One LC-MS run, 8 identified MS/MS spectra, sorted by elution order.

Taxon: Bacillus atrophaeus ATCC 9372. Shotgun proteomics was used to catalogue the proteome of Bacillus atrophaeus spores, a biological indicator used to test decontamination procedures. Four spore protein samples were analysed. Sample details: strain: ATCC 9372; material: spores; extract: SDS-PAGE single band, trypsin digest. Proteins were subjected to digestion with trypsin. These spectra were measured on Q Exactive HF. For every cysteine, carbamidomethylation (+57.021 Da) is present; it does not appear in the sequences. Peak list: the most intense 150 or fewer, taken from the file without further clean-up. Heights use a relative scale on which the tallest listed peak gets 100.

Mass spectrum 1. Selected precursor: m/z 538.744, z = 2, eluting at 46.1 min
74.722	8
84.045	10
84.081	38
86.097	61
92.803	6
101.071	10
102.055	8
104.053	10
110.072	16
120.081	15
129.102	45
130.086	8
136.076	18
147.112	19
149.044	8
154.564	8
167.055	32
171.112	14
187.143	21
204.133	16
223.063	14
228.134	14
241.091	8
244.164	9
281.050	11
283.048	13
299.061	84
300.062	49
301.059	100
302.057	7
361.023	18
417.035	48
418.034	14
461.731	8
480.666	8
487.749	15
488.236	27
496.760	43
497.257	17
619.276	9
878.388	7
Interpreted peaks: 147.112 (y1), 204.133 (y2), 619.276 (y5), 878.388 (y7), 129.102 (y1-H2O), 130.086 (y1-NH3), 171.112 (a2), 84.045 (immonium Q-NH3), 84.081 (immonium K-NH3), 101.071 (immonium Q), 104.053 (immonium M)
Leading candidate: TPMQWNDGK (strong, 90%)

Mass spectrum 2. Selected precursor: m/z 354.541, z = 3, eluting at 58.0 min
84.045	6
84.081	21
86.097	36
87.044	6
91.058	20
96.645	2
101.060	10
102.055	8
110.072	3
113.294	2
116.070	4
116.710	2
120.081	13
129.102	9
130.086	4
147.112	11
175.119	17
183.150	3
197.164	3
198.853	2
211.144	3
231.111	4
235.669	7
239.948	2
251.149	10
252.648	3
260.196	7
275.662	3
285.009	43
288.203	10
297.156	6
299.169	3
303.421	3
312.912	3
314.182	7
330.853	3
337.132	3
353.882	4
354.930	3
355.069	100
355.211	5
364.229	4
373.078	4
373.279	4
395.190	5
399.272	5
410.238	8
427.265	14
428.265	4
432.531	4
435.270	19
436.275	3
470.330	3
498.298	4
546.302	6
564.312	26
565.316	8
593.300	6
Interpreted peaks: 175.119 (y1), 288.203 (y2), 435.270 (y3), 564.312 (y4), 314.182 (b3), 427.265 (b4), 498.298 (b5), 546.302 (y4-H2O), 297.156 (b3-NH3), 410.238 (b4-NH3), 399.272 (a4), 299.169 (internal ANL), 84.045 (immonium E-H2O), 84.081 (immonium K-NH3), 86.097 (immonium L/I), 102.055 (immonium E), 120.081 (immonium F), 428.265 (b4 iso1), 436.275 (y3 iso1), 565.316 (y4 iso1)
Leading candidate: KANLAEFIR (very strong, 99%)

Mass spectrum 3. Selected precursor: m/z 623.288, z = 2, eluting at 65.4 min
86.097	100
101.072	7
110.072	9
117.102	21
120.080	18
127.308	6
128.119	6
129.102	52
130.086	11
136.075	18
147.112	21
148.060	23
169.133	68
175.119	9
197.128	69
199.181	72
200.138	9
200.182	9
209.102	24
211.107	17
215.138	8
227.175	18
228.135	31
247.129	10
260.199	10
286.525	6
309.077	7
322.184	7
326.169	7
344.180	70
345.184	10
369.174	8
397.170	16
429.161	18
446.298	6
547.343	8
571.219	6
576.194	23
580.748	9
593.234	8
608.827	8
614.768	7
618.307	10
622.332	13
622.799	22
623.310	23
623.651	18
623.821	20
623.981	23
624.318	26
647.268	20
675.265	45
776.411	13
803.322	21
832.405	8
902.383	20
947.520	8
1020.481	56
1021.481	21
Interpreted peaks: 148.060 (y1), 247.129 (y2), 344.180 (y3), 228.135 (b2), 803.322 (b7), 902.383 (b8), 326.169 (y3-H2O), 211.107 (b2-NH3), 200.138 (a2), 614.768 (parent-NH3++), 429.161 (internal PTDD), 576.194 (internal PTDDM(+15.99)), 675.265 (internal PTDDM(+15.99)V), 101.072 (immonium Q), 345.184 (y3 iso1)
Leading candidate: VQPTDDM(+15.99)VPVE (very strong, 99%)
Probable second peptide in the scan: LIDENDTSVLK [z=2] - 147.112 (y1), 227.175 (b2), 260.199 (y2), 446.298 (y4), 547.343 (y5), 776.411 (y7), 1020.481 (y9)

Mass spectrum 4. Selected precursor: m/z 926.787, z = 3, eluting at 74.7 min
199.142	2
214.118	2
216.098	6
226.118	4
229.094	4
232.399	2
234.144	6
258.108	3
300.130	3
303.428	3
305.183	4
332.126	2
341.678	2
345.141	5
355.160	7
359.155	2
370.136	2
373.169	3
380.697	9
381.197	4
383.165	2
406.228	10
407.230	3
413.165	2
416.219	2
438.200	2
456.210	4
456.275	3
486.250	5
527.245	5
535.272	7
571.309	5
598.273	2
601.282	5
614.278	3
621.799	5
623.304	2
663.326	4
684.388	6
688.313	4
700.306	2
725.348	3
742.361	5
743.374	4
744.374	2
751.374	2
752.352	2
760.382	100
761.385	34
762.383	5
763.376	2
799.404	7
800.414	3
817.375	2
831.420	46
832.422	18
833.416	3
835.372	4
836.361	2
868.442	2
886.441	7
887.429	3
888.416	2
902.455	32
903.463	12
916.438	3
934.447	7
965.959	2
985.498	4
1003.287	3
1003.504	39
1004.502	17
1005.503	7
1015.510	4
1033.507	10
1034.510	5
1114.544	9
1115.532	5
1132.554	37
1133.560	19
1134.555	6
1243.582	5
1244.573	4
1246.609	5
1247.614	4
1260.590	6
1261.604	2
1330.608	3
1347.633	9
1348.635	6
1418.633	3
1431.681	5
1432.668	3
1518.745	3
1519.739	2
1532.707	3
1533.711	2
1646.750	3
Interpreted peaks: 234.144 (y2), 305.183 (y3), 406.228 (y4), 535.272 (y5), 663.326 (y6), 760.382 (y7), 380.697 (y7++), 831.420 (y8), 416.219 (y8++), 902.455 (y9), 1003.504 (y10), 1132.554 (y11), 1260.590 (y12), 1347.633 (y13), 1532.707 (y16), 1646.750 (y17), 199.142 (b2), 456.275 (b4), 571.309 (b5), 684.388 (b6), 799.404 (b7), 886.441 (b8), 1033.507 (b9), 1246.609 (b11), 1431.681 (b14), 1518.745 (b15), 888.416 (b17++), 742.361 (y7-H2O), 985.498 (y10-H2O), 1114.544 (y11-H2O), 1115.532 (y11-NH3), 1243.582 (y12-NH3), 621.799 (y12-H2O++), 1330.608 (y13-NH3), 868.442 (b8-H2O), 1015.510 (b9-H2O), 751.374 (b15-NH3++), 965.959 (b19-NH3++), 214.118 (internal VN), 216.098 (internal SQ), 226.118 (internal PQ), 229.094 (internal NGG), 258.108 (internal QE), 300.130 (internal NGGA), 345.141 (internal SQE), 355.160 (internal PQE), 359.155 (internal QET), 373.169 (internal KED), 456.210 (internal PQET), 486.250 (internal KEDI), 527.245 (internal PQETA), 614.278 (internal PQETAS), 381.197 (y7++ iso1), 407.230 (y4 iso1), 761.385 (y7 iso1), 762.383 (y7 iso2), 800.414 (b7 iso1), 832.422 (y8 iso1), 903.463 (y9 iso1), 1004.502 (y10 iso1), 1005.503 (y10 iso2), 1034.510 (b9 iso1), 1133.560 (y11 iso1), 1134.555 (y11 iso2), 1247.614 (b11 iso1), 1261.604 (y12 iso1), 1348.635 (y13 iso1), 1519.739 (b15 iso1), 1533.711 (y16 iso1)
Leading candidate: VVKEDIDSFVNGGASQETAAPQETASK (very strong, 99%)

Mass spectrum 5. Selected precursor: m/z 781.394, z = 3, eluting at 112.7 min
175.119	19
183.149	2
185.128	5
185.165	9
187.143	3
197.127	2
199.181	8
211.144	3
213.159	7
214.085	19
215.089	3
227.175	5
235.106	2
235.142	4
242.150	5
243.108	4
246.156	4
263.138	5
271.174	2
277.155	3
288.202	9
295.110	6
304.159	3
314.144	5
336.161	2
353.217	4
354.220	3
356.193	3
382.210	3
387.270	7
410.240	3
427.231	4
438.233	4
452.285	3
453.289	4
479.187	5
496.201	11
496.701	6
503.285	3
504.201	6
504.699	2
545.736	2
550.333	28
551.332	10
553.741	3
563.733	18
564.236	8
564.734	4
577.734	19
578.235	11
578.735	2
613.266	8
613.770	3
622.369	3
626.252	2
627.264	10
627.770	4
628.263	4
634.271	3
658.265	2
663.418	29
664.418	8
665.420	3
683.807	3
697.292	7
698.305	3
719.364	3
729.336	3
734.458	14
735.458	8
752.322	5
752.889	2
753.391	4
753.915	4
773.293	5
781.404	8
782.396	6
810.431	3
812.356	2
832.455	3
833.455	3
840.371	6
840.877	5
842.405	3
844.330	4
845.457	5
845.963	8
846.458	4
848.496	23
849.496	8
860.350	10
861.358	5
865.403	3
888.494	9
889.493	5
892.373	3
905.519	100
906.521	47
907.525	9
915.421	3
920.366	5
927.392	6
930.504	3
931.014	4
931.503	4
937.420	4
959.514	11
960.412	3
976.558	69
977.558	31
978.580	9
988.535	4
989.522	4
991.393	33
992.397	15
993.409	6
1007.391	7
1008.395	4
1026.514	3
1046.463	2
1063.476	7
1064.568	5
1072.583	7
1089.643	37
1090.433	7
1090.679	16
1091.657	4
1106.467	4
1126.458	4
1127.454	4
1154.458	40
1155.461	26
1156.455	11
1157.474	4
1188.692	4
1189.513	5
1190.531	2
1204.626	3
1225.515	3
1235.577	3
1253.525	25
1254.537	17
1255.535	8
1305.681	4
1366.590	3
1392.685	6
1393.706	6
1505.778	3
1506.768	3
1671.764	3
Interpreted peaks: 175.119 (y1), 288.202 (y2), 387.270 (y3), 550.333 (y4), 663.418 (y5), 734.458 (y6), 848.496 (y7), 905.519 (y8), 976.558 (y9), 1089.643 (y10), 1188.692 (y11), 295.110 (b2), 658.265 (b5), 773.293 (b6), 920.366 (b7), 991.393 (b8), 496.201 (b8++), 1154.458 (b9), 577.734 (b9++), 1253.525 (b10), 627.264 (b10++), 683.807 (b11++), 840.371 (b15++), 271.174 (y2-NH3), 888.494 (y8-NH3), 927.392 (b8-CH4SO), 1126.458 (a9), 185.128 (internal LA), 185.165 (internal VL-CO), 213.159 (internal VL), 235.106 (internal AY), 235.142 (internal YV-CO), 242.150 (internal LAG), 243.108 (internal AGN), 263.138 (internal YV), 277.155 (internal IY), 314.144 (internal AGNA), 356.193 (internal LAGN), 479.187 (internal PEHD), 626.252 (internal PEHDF), 697.292 (internal PEHDFA), 496.701 (b8++ iso1), 551.332 (y4 iso1), 578.235 (b9++ iso1), 578.735 (b9++ iso2), 627.770 (b10++ iso1), 664.418 (y5 iso1), 665.420 (y5 iso2), 735.458 (y6 iso1), 840.877 (b15++ iso1), 849.496 (y7 iso1), 889.493 (y8-NH3 iso1), 906.521 (y8 iso1), 907.525 (y8 iso2), 977.558 (y9 iso1), 992.397 (b8 iso1), 1127.454 (a9 iso1), 1155.461 (b9 iso1), 1156.455 (b9 iso2), 1254.537 (b10 iso1), 1255.535 (b10 iso2)
Leading candidate: FM(+15.99)PEHDFAYVLAGNAIYVIR (very strong, 99%)

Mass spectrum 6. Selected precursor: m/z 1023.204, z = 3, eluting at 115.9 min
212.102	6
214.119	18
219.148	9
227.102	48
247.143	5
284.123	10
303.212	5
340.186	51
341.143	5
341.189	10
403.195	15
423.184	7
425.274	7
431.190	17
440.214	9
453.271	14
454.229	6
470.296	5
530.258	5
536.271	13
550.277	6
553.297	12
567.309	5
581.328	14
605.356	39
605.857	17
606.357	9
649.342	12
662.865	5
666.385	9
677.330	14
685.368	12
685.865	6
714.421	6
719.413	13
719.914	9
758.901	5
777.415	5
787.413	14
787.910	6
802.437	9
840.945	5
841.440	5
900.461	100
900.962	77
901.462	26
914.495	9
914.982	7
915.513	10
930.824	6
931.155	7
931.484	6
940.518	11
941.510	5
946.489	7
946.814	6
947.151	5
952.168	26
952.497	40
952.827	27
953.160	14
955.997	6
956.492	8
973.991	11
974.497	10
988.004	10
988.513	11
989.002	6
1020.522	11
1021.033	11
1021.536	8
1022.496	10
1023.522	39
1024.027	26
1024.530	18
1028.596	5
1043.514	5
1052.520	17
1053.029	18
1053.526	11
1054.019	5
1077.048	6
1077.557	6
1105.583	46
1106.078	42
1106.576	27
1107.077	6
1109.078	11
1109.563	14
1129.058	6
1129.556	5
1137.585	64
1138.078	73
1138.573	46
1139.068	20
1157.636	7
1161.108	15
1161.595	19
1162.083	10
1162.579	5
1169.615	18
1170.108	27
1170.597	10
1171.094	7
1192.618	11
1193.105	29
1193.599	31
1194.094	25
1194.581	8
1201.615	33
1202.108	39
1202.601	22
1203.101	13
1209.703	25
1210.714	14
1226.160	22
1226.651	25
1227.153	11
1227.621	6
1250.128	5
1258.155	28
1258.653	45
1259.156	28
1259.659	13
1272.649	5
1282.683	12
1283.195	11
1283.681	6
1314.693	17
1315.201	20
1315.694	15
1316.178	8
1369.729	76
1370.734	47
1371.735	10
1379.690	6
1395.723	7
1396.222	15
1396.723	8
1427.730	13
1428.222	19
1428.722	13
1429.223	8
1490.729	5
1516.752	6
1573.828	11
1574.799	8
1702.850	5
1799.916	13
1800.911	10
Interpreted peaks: 714.421 (y6), 940.518 (y8), 1209.703 (y10), 605.356 (y10++), 662.865 (y11++), 719.413 (y12++), 840.945 (y14++), 914.495 (y15++), 988.004 (y16++), 1052.520 (y17++), 1109.078 (y18++), 1137.585 (y19++), 1201.615 (y20++), 1258.155 (y21++), 1314.693 (y22++), 1427.730 (y24++), 952.168 (y24+++), 214.119 (b2), 440.214 (b4), 553.297 (b5), 666.385 (b6), 1020.522 (y17-CH4SO++), 1043.514 (y17-H2O++), 1105.583 (y19-CH4SO++), 1129.058 (y19-NH3++), 1169.615 (y20-CH4SO++), 1192.618 (y20-H2O++), 1193.105 (y20-NH3++), 423.184 (b4-NH3), 536.271 (b5-NH3), 649.342 (b6-NH3), 777.415 (b7-NH3), 340.186 (internal PEL), 341.143 (internal NPE), 453.271 (internal PELL), 454.229 (internal NPEL), 581.328 (internal PELLQ), 341.189 (internal PEL iso1), 605.857 (y10++ iso1), 606.357 (y10++ iso2), 719.914 (y12++ iso1), 841.440 (y14++ iso1), 952.497 (y24+++ iso1), 952.827 (y24+++ iso2), 953.160 (y24+++ iso3), 988.513 (y16++ iso1), 1053.029 (y17++ iso1), 1053.526 (y17++ iso2), 1054.019 (y17++ iso3), 1106.078 (y19-CH4SO++ iso1), 1106.576 (y19-CH4SO++ iso2), 1107.077 (y19-CH4SO++ iso3), 1129.556 (y19-NH3++ iso1), 1138.078 (y19++ iso1), 1138.573 (y19++ iso2), 1139.068 (y19++ iso3), 1170.108 (y20-CH4SO++ iso1), 1193.599 (y20-NH3++ iso1), 1194.094 (y20-NH3++ iso2), 1202.108 (y20++ iso1), 1202.601 (y20++ iso2), 1203.101 (y20++ iso3), 1210.714 (y10 iso1), 1258.653 (y21++ iso1), 1259.156 (y21++ iso2), 1259.659 (y21++ iso3), 1315.201 (y22++ iso1), 1315.694 (y22++ iso2), 1428.222 (y24++ iso1), 1428.722 (y24++ iso2), 1429.223 (y24++ iso3)
Leading candidate: VNPELLQGLEM(+15.99)FQDLDLRPENLQAIR (very strong, 99%)

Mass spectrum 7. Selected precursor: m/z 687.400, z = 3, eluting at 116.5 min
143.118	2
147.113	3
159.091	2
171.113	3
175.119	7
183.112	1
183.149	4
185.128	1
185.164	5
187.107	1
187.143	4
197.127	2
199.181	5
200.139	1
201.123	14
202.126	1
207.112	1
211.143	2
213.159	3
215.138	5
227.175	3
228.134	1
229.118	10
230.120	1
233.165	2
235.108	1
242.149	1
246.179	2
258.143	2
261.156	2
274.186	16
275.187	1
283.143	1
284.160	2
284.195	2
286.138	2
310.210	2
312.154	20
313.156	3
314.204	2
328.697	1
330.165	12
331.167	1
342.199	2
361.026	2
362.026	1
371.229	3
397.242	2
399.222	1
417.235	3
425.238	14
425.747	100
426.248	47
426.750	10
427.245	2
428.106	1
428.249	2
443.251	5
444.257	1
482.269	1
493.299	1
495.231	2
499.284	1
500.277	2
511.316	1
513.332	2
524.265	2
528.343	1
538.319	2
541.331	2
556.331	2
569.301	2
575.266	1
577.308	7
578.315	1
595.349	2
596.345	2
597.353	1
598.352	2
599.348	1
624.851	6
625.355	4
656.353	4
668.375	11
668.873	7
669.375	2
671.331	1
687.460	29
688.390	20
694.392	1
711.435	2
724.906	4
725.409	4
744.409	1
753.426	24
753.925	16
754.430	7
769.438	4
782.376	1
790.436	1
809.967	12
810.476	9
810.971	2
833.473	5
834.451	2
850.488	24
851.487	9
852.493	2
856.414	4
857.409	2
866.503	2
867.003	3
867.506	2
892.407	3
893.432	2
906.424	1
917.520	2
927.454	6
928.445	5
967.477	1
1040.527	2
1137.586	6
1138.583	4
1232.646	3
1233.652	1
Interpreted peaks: 147.113 (y1), 246.179 (y2), 524.265 (y4), 671.331 (y5), 856.414 (y7), 927.454 (y8), 1040.527 (y9), 1137.586 (y10), 569.301 (y10++), 213.159 (b2), 598.352 (b6), 711.435 (b7), 782.376 (y6-NH3), 1232.646 (y11-H2O), 185.164 (a2), 1138.583 (y10 iso1), 1233.652 (y11-H2O iso1)
Leading candidate: LVVGQTIVIPIAGQFYDVK (strong, 90%)

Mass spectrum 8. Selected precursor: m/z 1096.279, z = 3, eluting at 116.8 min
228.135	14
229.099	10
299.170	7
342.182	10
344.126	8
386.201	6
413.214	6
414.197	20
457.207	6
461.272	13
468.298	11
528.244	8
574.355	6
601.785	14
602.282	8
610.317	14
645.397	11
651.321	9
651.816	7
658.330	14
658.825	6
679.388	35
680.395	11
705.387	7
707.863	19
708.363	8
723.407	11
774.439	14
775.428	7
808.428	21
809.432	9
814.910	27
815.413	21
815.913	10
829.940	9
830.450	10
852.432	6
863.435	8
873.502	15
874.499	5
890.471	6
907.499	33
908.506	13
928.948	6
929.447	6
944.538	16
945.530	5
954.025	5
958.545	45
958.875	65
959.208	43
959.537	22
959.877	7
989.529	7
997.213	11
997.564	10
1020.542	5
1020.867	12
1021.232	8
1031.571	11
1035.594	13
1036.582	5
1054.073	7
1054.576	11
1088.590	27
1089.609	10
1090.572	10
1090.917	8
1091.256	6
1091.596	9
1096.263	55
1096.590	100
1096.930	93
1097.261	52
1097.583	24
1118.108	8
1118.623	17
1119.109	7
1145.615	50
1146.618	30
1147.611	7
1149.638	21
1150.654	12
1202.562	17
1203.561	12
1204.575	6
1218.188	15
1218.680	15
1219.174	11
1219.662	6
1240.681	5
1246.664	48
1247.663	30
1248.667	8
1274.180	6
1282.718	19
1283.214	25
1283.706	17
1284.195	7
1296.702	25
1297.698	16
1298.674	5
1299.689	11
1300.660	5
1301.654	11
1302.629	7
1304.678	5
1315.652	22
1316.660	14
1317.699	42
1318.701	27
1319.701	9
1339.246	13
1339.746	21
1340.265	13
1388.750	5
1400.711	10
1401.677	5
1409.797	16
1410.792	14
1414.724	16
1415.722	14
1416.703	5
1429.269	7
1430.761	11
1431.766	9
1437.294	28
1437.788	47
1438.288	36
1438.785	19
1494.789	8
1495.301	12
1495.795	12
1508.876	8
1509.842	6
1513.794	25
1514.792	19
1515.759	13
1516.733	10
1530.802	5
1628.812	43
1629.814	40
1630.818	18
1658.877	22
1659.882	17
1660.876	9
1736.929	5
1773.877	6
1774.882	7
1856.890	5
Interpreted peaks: 468.298 (y4), 679.388 (y6), 808.428 (y7), 907.499 (y8), 1035.594 (y9), 1149.638 (y10), 1296.702 (y11), 1409.797 (y12), 705.387 (y12++), 1508.876 (y13), 954.025 (y17++), 1054.073 (y19++), 1118.108 (y20++), 1218.188 (y22++), 1282.718 (y23++), 1339.246 (y24++), 1437.294 (y26++), 228.135 (b3), 299.170 (b4), 414.197 (b5), 610.317 (b7), 723.407 (b8), 852.432 (b9), 890.471 (y8-NH3), 945.530 (y17-NH3++), 1274.180 (y23-NH3++), 386.201 (a5), 1096.263 (parent+++), 680.395 (y6 iso1), 809.432 (y7 iso1), 908.506 (y8 iso1), 1054.576 (y19++ iso1), 1096.590 (parent+++ iso1), 1096.930 (parent+++ iso2), 1097.261 (parent+++ iso3), 1218.680 (y22++ iso1), 1219.174 (y22++ iso2), 1283.214 (y23++ iso1), 1283.706 (y23++ iso2), 1297.698 (y11 iso1), 1339.746 (y24++ iso1), 1410.792 (y12 iso1), 1437.788 (y26++ iso1), 1438.288 (y26++ iso2), 1438.785 (y26++ iso3)
Leading candidate: AGVADPVIESLKEAGIEVVLFNKVEPNPPVR (very strong, 99%)
Probable second peptide in the scan: LPSDVEEREFIVVDPMLATGGSAVEAINSLK [z=3] - 461.272 (y4), 574.355 (y5), 774.439 (y7), 873.502 (y8), 944.538 (y9), 1031.571 (y10), 1088.590 (y11), 1145.615 (y12), 1202.562 (b10), 1246.664 (y13), 1315.652 (b11), 1317.699 (y14), 1414.724 (b12), 1513.794 (b13), 1628.812 (b14), 1658.877 (y17)